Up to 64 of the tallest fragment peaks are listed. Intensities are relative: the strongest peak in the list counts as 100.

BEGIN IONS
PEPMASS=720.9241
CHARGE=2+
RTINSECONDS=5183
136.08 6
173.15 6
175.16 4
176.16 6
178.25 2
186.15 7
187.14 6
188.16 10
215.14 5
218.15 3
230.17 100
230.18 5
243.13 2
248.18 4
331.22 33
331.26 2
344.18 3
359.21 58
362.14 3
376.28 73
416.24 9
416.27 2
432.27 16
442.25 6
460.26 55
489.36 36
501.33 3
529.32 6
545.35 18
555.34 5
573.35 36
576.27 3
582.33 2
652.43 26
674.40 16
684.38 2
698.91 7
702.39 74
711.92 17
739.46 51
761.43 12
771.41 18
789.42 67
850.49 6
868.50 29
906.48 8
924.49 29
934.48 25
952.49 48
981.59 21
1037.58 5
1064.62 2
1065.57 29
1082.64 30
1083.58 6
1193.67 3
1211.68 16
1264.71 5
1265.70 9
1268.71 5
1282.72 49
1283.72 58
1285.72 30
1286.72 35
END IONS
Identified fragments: imm. Y 136.08, int(TL-CO) 187.14, int(TL) 215.14, intact tag 230.17, int(LE) 243.13, a(1) 331.22, int(TLE) 344.18, b(1) 359.21, y(1) 376.28, a(2) 432.27, b(2)-H2O 442.25, b(2) 460.26, y(2) 489.36, a(3) 545.35, b(3)-H2O 555.34, b(3) 573.35, y(3) 652.43, a(4) 674.40, b(4)-H2O 684.38, b(4) 702.39, precursor-H2O²⁺ 711.92, y(4) 739.46, a(5) 761.43, b(5)-H2O 771.41, b(5) 789.42, y(5)-H2O 850.49, y(5) 868.50, a(6) 924.49, b(6)-H2O 934.48, b(6) 952.49, y(6) 981.59, a(7) 1037.58, y(7)-H2O 1064.62, b(7) 1065.57, y(7) 1082.64
Best match: [TMT6plex]-ETLESYIK[TMT6plex], 0.99
Modified residues: a TMT 6/10/11-plex tag on the N-terminus and a TMT 6/10/11-plex tag on K8 | Elemental formula: C60[13C]8H111N11[15N]2O20 | Calculated monoisotopic mass: 1439.8277 Da | Precursor error: +4.1 ppm | Intensity explained: 76% | Bonds covered: 7 of 7 | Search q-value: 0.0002 | Protein match: Ribonuclease Y (rny, Q24W62) | Residues: 440-447 | Observed mass: 1439.834 Da | Order taken from the database: none

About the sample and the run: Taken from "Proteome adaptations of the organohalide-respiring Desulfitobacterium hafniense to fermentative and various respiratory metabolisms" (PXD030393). Sample organism: Desulfitobacterium hafniense DCB-2. The proteins had been digested by trypsin. MS/MS on Orbitrap Fusion Lumos, fragmentation by HCD.